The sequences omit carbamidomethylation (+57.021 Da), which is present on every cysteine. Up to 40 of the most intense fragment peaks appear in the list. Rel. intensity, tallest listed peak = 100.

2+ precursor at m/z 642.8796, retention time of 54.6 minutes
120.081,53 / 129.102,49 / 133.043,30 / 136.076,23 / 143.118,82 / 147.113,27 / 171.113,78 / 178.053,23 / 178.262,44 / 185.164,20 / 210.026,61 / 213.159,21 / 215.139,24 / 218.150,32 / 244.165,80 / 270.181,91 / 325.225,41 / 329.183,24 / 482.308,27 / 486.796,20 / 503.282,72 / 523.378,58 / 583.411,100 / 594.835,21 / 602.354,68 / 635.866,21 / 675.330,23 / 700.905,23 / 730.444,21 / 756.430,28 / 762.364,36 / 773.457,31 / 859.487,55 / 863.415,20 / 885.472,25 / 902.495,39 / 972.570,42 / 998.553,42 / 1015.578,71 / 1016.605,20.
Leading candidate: GIVLEK(carb)VGVEAK - probable
PTMs: carbamylation on K6; Chemical formula: C57H101N15O18; Error: -0.2 ppm; Protein: Small ribosomal subunit protein uS12 (Rps23, P62267)
Fragment ions:
120.081,53 "unknown" / 129.102,49 "y1-18" / 133.043,30 "unknown" / 136.076,23 "unknown" / 143.118,82 "a2" / 147.113,27 "y1" / 171.113,78 "b2" / 178.053,23 "unknown" / 178.262,44 "unknown" / 185.164,20 "IV-28 internal" / 210.026,61 "unknown" / 213.159,21 "IV internal" / 215.139,24 "unknown" / 218.150,32 "y2" / 244.165,80 "unknown" / 270.181,91 "b3" / 325.225,41 "unknown" / 329.183,24 "y3-18" / 482.308,27 "unknown" / 486.796,20 "unknown" / 503.282,72 "y5" / 523.378,58 "unknown" / 583.411,100 "unknown" / 594.835,21 "unknown" / 602.354,68 "y6" / 635.866,21 "unknown" / 675.330,23 "unknown" / 700.905,23 "unknown" / 730.444,21 "unknown" / 756.430,28 "y7-17" / 762.364,36 "unknown" / 773.457,31 "y7" / 859.487,55 "unknown" / 863.415,20 "unknown" / 885.472,25 "y8-17" / 902.495,39 "y8" / 972.570,42 "unknown" / 998.553,42 "y9-17" / 1015.578,71 "y9" / 1016.605,20 "unknown".

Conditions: This sample is of Mus musculus origin. Recorded for this sample: material: liver; time: adult; extract: 80S ribosome (monosome) proteins. Cleaved with trypsin. Acquisition: HCD on Orbitrap Fusion Lumos.